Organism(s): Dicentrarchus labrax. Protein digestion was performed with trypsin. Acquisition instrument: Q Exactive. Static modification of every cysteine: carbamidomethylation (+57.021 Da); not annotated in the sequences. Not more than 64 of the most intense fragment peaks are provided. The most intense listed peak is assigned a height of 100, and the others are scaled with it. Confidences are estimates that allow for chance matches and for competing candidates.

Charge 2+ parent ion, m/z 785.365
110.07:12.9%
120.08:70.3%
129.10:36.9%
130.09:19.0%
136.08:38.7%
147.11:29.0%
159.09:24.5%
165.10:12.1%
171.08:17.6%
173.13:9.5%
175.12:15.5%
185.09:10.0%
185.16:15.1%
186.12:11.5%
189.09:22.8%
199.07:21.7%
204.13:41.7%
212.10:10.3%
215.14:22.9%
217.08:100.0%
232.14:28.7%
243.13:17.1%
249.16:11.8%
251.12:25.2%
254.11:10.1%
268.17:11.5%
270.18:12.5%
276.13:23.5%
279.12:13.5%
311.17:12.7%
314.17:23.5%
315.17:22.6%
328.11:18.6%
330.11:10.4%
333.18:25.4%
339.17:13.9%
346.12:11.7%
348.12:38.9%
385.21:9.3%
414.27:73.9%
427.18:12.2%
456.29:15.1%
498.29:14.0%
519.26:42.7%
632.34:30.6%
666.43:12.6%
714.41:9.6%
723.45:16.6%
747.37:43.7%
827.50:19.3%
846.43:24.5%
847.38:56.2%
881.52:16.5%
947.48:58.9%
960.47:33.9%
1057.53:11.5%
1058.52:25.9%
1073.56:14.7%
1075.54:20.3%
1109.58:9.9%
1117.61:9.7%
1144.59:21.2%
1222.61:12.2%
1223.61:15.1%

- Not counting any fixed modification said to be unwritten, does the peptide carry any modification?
  No, none to report.

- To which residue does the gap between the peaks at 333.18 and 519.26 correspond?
  The separation is 186.08, consistent with tryptophan (W) at residue mass 186.08.

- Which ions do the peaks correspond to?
  217.08: b2; 120.08: Imm-F; 947.48: y8; 747.37: y6; 519.26: y4; 204.13: y2; 348.12: b3; 129.10: y1-H2O; 632.34: y5; 147.11: y1; 1058.52: y9-NH3; 333.18: y3; 251.12: int(MF-CO); 846.43: y7; 159.09: Imm-W; 276.13: int(FQ); 189.09: a2; 315.17: y3-H2O; 199.07: b2-H2O; 1075.54: y9; 130.09: y1-NH3; 1223.61: y10 iso1; 279.12: int(MF); 1222.61: y10; 186.12: y2-H2O; 1057.53: y9-H2O; 330.11: b3-H2O

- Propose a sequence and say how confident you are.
  #1 TDMFQTVDLWEGK [0.99]

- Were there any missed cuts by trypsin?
  No missed sites.

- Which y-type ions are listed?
  y1, y2, y3, y4, y5, y6, y7, y8, y9 and y10.

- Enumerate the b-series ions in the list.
  b2 and b3.

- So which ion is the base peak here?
  The m/z 217.08 peak is b2, meaning the first 2 residues (TD), charge 1+.